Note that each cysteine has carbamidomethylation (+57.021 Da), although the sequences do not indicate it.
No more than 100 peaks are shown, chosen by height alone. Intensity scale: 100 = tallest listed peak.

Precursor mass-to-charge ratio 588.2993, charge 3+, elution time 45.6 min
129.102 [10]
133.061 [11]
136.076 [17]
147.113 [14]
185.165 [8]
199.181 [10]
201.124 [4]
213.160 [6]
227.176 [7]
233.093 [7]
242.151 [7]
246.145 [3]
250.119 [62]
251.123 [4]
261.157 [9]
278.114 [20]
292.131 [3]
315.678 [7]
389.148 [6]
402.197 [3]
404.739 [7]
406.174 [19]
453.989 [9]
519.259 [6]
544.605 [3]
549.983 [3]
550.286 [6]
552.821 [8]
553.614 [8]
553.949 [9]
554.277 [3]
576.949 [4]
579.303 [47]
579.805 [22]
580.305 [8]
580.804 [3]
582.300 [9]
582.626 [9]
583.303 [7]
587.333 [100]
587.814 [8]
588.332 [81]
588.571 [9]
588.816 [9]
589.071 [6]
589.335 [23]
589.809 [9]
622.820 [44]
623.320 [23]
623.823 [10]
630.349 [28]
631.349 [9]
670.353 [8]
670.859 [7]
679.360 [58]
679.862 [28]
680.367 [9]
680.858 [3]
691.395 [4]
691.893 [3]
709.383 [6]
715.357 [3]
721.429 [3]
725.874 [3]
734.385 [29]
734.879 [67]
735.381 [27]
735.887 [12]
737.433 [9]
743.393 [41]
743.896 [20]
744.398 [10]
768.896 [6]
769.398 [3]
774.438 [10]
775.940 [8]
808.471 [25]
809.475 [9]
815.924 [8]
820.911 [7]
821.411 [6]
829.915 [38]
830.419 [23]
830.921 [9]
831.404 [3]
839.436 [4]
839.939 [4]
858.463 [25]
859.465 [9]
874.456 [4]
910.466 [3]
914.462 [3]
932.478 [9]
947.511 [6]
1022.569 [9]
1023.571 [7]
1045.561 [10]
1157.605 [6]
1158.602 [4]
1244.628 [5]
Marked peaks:
147.11 → y1
261.16 → y2
721.43 → y6
1157.61 → y10
579.30 → y10^2+
1244.63 → y11
622.82 → y11^2+
679.36 → y12^2+
743.39 → y13^2+
550.29 → y14^3+
278.11 → b2
406.17 → b3
519.26 → b4
129.10 → y1-18
670.35 → y12-18^2+
734.39 → y13-18^2+
734.88 → y13-17^2+
815.92 → y14-18^2+
389.15 → b3-17
250.12 → a2
582.30 → p-18^3+
582.63 → p-17^3+
199.18 → int(LI-28)
201.12 → int(LS)
227.18 → int(LI)
242.15 → int(QL)
292.13 → int(YQ)
136.08 → imm(Y)
251.12 → a2 13C
579.81 → y10^2+ 13C
580.31 → y10^2+ 13C2
580.80 → y10^2+ 13C3
623.32 → y11^2+ 13C
623.82 → y11^2+ 13C2
670.86 → y12-18^2+ 13C
679.86 → y12^2+ 13C
680.37 → y12^2+ 13C2
735.38 → y13-17^2+ 13C
735.89 → y13-17^2+ 13C2
743.90 → y13^2+ 13C
744.40 → y13^2+ 13C2
1158.60 → y10 13C
Interpretation: NYQLSPSDHFSLINK
Chance of being right: 99%
PTMs: none | Chemical formula: C79H119N21O25 | Calculated monoisotopic mass: 1761.8686 Da | Error: +4.2 ppm | Bond coverage: 8 of 14 | Protein: Protocadherin gamma-B4 (PCDHGB4, Q9UN71) | Position in protein: 169-183 | Residues whose order the peaks leave open: P6-H9, F10-I13

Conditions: Organism of origin: Homo sapiens. MS2 fragmentation method: HCD.